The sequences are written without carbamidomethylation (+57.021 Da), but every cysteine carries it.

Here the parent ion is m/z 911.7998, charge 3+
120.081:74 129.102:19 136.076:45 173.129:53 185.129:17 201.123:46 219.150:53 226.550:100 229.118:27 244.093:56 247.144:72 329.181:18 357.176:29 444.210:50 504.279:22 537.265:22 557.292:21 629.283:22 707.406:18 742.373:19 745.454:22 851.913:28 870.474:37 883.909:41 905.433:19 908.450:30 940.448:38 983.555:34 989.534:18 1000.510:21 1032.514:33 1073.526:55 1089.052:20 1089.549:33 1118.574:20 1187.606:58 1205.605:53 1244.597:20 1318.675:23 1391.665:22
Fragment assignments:
y4+ 504.279
y6+ 745.454
y8+ 989.534
y9+ 1118.574
y10+ 1205.605
y11+ 1318.675
y15++ 883.909
y16++ 940.448
y18++ 1032.514
y19++ 1089.052
b2+ 201.123
b3+ 329.181
b4+ 444.210
b5+ 557.292
y10-H2O+ 1187.606
y15-CH4SO++ 851.913
y16-CH4SO++ 908.450
y18-CH4SO++ 1000.510
a2+ 173.129
int. LQD 357.176
y19++ isotope 1089.549
Candidate: SLQDIIAILGM(ox)DELSEEDKLTVER
Probability correct: 99%
PTMs: oxidation on M11
Chemical formula: C116H197N29O44S
Calculated mass: 2732.3790 Da
Precursor error: -0.5 ppm
Cleavages seen: 13 of 23
Measured neutral mass: 2732.378 Da

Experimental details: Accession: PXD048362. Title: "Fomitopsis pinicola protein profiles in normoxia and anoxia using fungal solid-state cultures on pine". Sampled organism(s): Fomitopsis pinicola. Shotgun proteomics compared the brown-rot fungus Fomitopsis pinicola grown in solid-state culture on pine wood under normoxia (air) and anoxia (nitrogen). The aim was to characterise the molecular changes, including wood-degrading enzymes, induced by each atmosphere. Digestion enzyme: trypsin. MS/MS acquired on Orbitrap Exploris 480.